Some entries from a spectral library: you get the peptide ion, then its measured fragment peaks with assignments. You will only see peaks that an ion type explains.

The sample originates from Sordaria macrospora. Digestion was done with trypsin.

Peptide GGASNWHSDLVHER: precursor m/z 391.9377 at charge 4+
115.050 (25) (b_2)
159.092 (30) (immonium W)
175.119 (20) (y_1)
186.087 (3) (b_3)
202.083 (8) (internal SN)
225.098 (4) (internal HS)
267.109 (2) (internal HE)
270.648 (6) (y_4²⁺)
304.161 (14) (y_2)
324.146 (8) (internal WH)
327.190 (5) (y_5²⁺)
340.125 (5) (internal HSD)
424.194 (3) (y_3-NH3)
441.220 (100) (y_3)
464.213 (2) (b_13³⁺)
525.219 (2) (internal SNWH)
540.291 (19) (y_4)
646.806 (2) (y_10²⁺)
653.377 (18) (y_5)
768.396 (12) (y_6)
855.434 (54) (y_7)
974.479 (15) (y_8-H2O)
992.484 (50) (y_8)
1161.554 (8) (y_9-NH3)
1178.571 (7) (y_9)
1362.620 (4) (y_11-NH3)
1379.644 (25) (y_11)
P(correct): 99%

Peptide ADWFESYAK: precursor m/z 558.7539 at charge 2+
84.081 (4) (immonium K-NH3)
120.081 (6) (immonium F)
129.102 (7) (y_1-H2O)
130.087 (5) (y_1-NH3)
136.076 (6) (immonium Y)
147.112 (13) (y_1)
159.091 (100) (immonium W)
187.070 (12) (b_2)
200.139 (2) (y_2-H2O)
218.150 (16) (y_2)
223.107 (1) (internal SY-CO)
251.102 (3) (internal SY)
274.118 (10) (internal DW-CO)
277.117 (5) (internal FE)
302.114 (6) (internal DW)
322.137 (2) (internal SYA)
345.153 (1) (a_3)
346.139 (3) (internal FES-H2O)
355.139 (7) (b_3-H2O)
362.135 (4) (internal ESY-H2O)
364.149 (4) (internal FES)
373.150 (5) (b_3)
380.143 (2) (internal ESY)
381.213 (10) (y_3)
451.183 (3) (internal ESYA)
457.207 (10) (y_7-NH3²⁺)
463.195 (1) (internal WFE)
468.244 (25) (y_4)
527.212 (1) (internal FESY)
579.277 (12) (y_5-H2O)
597.288 (36) (y_5)
744.358 (65) (y_6)
930.438 (16) (y_7)
P(correct): 99%